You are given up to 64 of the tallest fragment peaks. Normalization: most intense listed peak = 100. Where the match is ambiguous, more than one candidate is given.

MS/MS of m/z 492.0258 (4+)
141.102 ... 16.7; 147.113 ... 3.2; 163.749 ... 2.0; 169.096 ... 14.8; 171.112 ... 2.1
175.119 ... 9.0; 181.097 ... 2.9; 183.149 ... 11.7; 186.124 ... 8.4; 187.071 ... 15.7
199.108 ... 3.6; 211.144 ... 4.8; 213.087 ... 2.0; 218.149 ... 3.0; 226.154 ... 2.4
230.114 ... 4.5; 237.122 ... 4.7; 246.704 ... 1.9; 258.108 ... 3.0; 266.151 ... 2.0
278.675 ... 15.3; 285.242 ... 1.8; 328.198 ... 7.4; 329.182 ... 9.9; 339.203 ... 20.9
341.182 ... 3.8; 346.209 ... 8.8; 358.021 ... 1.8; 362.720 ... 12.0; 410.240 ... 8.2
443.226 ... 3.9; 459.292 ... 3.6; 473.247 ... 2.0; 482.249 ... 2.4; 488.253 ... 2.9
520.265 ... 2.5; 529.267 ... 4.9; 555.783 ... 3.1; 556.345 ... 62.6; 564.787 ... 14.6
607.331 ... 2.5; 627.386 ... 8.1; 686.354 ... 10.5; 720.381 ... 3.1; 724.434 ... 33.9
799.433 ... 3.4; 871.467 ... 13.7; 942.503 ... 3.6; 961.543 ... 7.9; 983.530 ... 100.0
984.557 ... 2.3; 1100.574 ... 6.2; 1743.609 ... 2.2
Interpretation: AN[+0.9840]AGKPKDPTFIPAPIQAK [0.98]
Modifications: deamidation on N2 | Chemical formula: C90H145N23O26 | Monoisotopic mass: 1964.0731 Da | Matched intensity: 65% | Bonds covered: 11 of 18 | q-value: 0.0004 | Source protein: Angiotensinogen (AGT, P01019) | Species: Homo sapiens | Precursor neutral mass: 1964.074 Da | Order taken from the database: A1-N2, G4-K5, P6-F11
Peak assignments: {"141.102": "internal-PA-CO", "147.113": "y(1)", "169.096": "internal-PA", "171.112": "internal-PT-CO", "181.097": "internal-PT-H2O", "183.149": "internal-IP-CO", "186.124": "internal-GK", "187.071": "b(2)", "199.108": "internal-PT", "211.144": "internal-IP", "213.087": "internal-DP", "218.149": "y(2)", "226.154": "internal-KP", "230.114": "a(3)", "258.108": "b(3)", "266.151": "internal-PAP", "278.675": "y(5)++", "328.198": "y(3)-H2O", "329.182": "y(3)-NH3", "339.203": "internal-PIQ", "341.182": "internal-PKD", "346.209": "y(3)", "362.720": "y(7)++", "410.240": "internal-APIQ", "443.226": "b(5)", "459.292": "y(4)", "482.249": "b(10)-H2O++", "555.783": "b(11)-H2O++", "556.345": "y(5)", "564.787": "b(11)++", "627.386": "y(6)", "686.354": "internal-PKDPTF", "724.434": "y(7)"}

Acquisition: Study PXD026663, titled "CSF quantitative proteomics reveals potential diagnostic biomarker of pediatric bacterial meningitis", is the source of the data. Organism(s): Homo sapiens. The proteins had been digested by trypsin. Instrument = Q Exactive. Fragment peaks have been charge-reduced to 1+ wherever their charge could be determined.